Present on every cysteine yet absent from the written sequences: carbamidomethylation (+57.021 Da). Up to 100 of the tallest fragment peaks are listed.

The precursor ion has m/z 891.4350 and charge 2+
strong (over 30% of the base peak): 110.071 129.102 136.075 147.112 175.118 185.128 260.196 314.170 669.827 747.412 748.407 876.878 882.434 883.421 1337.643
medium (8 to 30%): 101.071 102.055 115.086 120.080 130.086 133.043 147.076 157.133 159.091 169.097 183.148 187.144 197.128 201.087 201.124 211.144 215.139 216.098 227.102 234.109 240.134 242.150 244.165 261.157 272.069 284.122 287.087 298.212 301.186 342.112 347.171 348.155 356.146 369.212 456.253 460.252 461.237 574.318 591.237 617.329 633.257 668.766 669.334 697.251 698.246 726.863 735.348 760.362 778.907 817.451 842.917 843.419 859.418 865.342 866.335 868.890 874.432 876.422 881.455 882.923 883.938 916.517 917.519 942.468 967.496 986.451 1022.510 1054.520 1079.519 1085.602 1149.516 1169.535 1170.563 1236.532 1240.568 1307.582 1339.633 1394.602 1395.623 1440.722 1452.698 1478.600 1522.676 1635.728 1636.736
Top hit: (fo)-EELGFRPEYSASQLK [70%]; else LAEMPADSGYPAYLGAR [10%]
The fragments do not clearly separate these candidates.
Peak labels for the first candidate: {"147.112": "y1", "260.196": "y2", "1022.510": "y9", "287.087": "b2", "760.362": "b6", "986.451": "b8", "1149.516": "b9", "1236.532": "b10", "1307.582": "b11", "1394.602": "b12", "1522.676": "b13", "129.102": "y1-H2O", "130.086": "y1-NH3", "882.434": "p-H2O²⁺", "882.923": "p-NH3²⁺", "101.071": "immonium Q", "102.055": "immonium E", "120.080": "immonium F", "136.075": "immonium Y", "883.421": "p-NH3²⁺ M+1"}

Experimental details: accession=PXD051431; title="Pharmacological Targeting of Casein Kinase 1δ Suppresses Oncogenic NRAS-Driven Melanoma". The sample analysed here came from Homo sapiens. Sample conditions: material: cells; treatment: bait: FLAG-S-USP46; extract: tandem affinity purification (anti-FLAG then S-protein). The proteins were cleaved with trypsin. Instrument and fragmentation method: Q Exactive, HCD.